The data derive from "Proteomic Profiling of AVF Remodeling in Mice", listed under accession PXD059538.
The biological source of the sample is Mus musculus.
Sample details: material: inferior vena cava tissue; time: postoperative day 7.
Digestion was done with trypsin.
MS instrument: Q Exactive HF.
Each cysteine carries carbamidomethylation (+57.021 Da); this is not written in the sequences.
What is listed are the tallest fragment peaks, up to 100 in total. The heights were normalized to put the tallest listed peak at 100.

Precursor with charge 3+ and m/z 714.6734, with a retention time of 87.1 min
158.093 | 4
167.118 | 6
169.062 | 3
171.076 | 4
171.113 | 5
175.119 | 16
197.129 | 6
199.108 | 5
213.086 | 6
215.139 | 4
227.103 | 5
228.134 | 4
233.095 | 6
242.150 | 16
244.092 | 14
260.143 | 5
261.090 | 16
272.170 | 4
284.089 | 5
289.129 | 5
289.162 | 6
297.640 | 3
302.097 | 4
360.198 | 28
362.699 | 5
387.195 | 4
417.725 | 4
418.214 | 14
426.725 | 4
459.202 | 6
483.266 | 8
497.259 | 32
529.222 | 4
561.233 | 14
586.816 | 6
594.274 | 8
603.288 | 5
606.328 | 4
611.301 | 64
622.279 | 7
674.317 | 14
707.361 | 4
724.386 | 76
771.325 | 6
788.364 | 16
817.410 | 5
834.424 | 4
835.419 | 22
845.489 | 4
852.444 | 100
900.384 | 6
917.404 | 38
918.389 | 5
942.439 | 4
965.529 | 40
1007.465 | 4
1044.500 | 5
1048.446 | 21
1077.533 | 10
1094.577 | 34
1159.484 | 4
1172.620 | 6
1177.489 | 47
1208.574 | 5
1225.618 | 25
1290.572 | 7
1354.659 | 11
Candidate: KMEGDLNEMEIQLNHANR
Confidence: 99%
Modifications: none | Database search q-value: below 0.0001 | Precursor neutral mass: 2140.998 Da | Order not fixed by the main ion series: E3-D5
Fragment annotation: {"158.09": "y1-NH3+", "175.12": "y1+", "228.13": "int(LN)", "233.10": "int(ME-CO)", "242.15": "int(IQ)", "244.09": "int(NE)", "260.14": "b2+", "261.09": "int(ME)", "284.09": "int(EGD-H2O)", "289.16": "y2+", "297.64": "y5-NH3++", "302.10": "int(EGD)", "360.20": "y3+", "362.70": "y6++", "418.21": "y7-NH3++", "426.73": "y7++", "459.20": "b8++", "483.27": "y8++", "497.26": "y4+", "561.23": "b5+", "594.27": "y5-NH3+", "611.30": "y5+", "674.32": "b6+", "707.36": "y6-NH3+", "724.39": "y6+", "788.36": "b7+", "835.42": "y7-NH3+", "852.44": "y7+", "900.38": "b8-NH3+", "917.40": "b8+", "965.53": "y8+", "1007.47": "y17++", "1048.45": "b9+", "1077.53": "y9-NH3+", "1094.58": "y9+", "1159.48": "b10-H2O+", "1177.49": "b10+", "1208.57": "y10-NH3+", "1225.62": "y10+", "1290.57": "b11+", "1354.66": "y11+"}